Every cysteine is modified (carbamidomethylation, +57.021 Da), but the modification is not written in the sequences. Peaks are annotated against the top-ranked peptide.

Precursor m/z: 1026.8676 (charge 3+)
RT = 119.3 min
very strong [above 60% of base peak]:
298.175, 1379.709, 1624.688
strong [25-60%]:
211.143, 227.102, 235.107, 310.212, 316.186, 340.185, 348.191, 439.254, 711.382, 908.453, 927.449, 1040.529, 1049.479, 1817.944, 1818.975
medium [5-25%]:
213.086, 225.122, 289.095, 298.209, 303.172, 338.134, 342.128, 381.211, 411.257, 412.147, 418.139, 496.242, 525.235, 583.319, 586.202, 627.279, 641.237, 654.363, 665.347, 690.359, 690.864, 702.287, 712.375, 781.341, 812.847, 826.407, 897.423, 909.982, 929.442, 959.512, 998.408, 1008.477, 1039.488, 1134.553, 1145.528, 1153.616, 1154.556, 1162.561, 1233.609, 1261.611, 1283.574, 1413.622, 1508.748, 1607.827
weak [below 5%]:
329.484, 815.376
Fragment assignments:
583.32,y5
654.36,y6 +A
711.38,y7 +G
826.41,y8 +D
927.45,y9 +T
1040.53,y10 +L
1153.62,y11 +I
1379.71,y13 +PE
690.36,y13 2+
1508.75,y14 +E
1607.83,y15 +V
1817.94,y17 +PI
235.11,b2 +YA
348.19,b3 +I
1049.48,b9
1162.56,b10 +L
1261.61,b11 +V
1145.53,b10-NH3
1134.55,a10
298.21,internal-AII
310.21,internal-LVP
340.19,internal-PEI
418.14,internal-CQE
439.25,internal-PIVE
665.35,internal-PIVEPE
690.86,y13 2+ iso1
Top hit: YAIICQENGLVPIVEPEILTDGAHDIAK [confident]
Mods: only the fixed ones
Precursor error: +2.2 ppm
Intensity explained: 48%
Bond coverage: 15 of 27
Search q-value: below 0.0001
Observed mass: 3077.581 Da
Another precursor seems to contribute: TTILPDEEDMPAIMDSFK/2 at m/z 1026.98, with b3 316.19, y3 381.21, y4 496.24, y5 627.28, y8 908.45, y9 1039.49, y14 1624.69

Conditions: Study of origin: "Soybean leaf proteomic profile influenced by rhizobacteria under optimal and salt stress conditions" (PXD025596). Sample: Glycine max. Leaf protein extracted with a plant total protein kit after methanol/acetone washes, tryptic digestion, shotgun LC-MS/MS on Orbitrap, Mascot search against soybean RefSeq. The sample: material: leaf; setting: growth chamber, vermiculite; time: 28 days after planting. Digestion protease: trypsin. The mass spectrometer used for acquisition was Q Exactive HF.